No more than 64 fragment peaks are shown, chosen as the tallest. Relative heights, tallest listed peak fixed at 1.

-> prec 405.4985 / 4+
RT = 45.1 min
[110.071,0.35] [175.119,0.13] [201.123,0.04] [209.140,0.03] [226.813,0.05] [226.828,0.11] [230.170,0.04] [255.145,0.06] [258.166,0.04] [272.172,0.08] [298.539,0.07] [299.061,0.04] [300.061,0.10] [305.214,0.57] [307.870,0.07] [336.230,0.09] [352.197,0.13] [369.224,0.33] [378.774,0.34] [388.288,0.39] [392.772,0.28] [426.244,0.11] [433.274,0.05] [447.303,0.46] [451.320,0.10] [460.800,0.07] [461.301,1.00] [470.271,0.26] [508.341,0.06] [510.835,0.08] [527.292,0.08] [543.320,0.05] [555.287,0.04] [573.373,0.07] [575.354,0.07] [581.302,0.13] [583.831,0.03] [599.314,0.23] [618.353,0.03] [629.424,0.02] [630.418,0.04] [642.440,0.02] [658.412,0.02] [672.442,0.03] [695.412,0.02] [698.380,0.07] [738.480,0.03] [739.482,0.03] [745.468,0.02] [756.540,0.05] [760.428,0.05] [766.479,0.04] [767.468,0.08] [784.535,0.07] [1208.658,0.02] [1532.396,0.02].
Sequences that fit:
1. (+304.21)-RPLLHVETPPR - near certain
Elemental formula: C67[13C]7H124N20[15N]2O18
Calculated monoisotopic mass: 1617.9639 Da
Matched intensity: 59%
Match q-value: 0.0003
Order taken from the database: R1-L3
Peak assignments: 461.301 b5 2+ | 305.214 cleaved tag | 110.071 Imm-H | 369.224 y3 | 392.772 b4 2+ | 470.271 y4 | 599.314 y5 | 581.302 y5-H2O | 352.197 y3-NH3 | 175.119 y1 | 336.230 b3 2+ | 510.835 b6 2+ | 272.172 y2 | 575.354 b7 2+ | 698.380 y6 | 784.535 b4 | 307.870 b5 3+ | 255.145 y2-NH3 | 756.540 a4

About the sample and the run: The enzyme used for digestion was trypsin. Recorded on Orbitrap Fusion Lumos.